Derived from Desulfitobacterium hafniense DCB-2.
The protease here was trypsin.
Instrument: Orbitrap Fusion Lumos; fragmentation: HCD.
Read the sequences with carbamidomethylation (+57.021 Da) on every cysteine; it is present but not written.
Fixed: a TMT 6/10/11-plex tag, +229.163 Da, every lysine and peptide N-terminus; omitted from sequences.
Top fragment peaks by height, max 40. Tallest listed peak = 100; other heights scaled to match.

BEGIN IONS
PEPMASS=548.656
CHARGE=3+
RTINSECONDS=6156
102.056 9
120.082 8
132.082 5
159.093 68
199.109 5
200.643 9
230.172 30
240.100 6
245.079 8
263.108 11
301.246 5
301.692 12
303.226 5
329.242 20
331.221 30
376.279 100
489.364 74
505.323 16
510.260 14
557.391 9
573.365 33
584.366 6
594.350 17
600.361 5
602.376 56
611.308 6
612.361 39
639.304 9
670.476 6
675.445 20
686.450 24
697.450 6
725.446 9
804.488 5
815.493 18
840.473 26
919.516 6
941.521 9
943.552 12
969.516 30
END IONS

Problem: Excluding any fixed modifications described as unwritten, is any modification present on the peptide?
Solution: Negative.

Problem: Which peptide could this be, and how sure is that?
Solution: TPPSIDEWLK (0.99)

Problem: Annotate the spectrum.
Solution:
102.06,imm(E)
159.09,imm(W)
230.17,cleaved tag
245.08,DE internal
303.23,a_1
331.22,b_1
376.28,y_1
489.36,y_2
510.26,PPSID internal
584.37,a_4
594.35,b_4-H2O
612.36,b_4
639.30,PPSIDE internal
675.45,y_3
697.45,a_5
725.45,b_5
804.49,y_4
840.47,b_6
919.52,y_5
941.52,a_7
969.52,b_7
Probable co-eluting peptide: VPFLEQVPEK (3+), giving y_2 505.32, b_3 573.37, y_3 602.38, b_4 686.45, b_5 815.49, b_6 943.55